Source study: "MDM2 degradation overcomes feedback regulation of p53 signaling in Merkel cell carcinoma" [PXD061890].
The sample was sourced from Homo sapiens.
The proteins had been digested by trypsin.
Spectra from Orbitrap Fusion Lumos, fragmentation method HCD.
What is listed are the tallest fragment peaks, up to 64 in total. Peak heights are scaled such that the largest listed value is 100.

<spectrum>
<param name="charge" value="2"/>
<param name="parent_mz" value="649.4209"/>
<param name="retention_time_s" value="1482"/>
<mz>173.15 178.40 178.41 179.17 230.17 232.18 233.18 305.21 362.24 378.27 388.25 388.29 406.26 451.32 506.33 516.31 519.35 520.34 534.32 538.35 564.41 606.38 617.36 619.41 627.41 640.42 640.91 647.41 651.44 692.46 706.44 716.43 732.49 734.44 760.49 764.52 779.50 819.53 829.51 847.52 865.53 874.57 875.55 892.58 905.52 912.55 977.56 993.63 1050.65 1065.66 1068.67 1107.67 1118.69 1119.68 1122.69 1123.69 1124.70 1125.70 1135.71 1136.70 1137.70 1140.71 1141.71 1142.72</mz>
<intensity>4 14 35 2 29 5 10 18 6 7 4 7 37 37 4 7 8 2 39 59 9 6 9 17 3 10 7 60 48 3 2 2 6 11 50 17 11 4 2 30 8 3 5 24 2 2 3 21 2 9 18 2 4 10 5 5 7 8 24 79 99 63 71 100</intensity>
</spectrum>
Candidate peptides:
- [+304.2071]-TLSAGLK[+304.2071]: probable
Formula: C46[13C]14H106N10[15N]4O16
Mass error: +0.8 ppm
Bond coverage: 5 of 6
Protein match: DBF4-type zinc finger-containing protein 2 (ZDBF2, Q9HCK1)
Location: 281-287
Species: Homo sapiens
Observed mass: 1296.827 Da
Assigned peaks:
451.32 y1
406.26 b1
847.52 b6
892.58 y6
305.21 tag ion
779.50 y5
734.44 b5
640.42 parent-H2O^2
564.41 y2
519.35 b2
378.27 a1
640.91 parent-NH3^2
606.38 b3
875.55 y6-NH3
819.53 a6
692.46 y4
874.57 y6-H2O
716.43 b5-H2O
829.51 b6-H2O
706.44 a5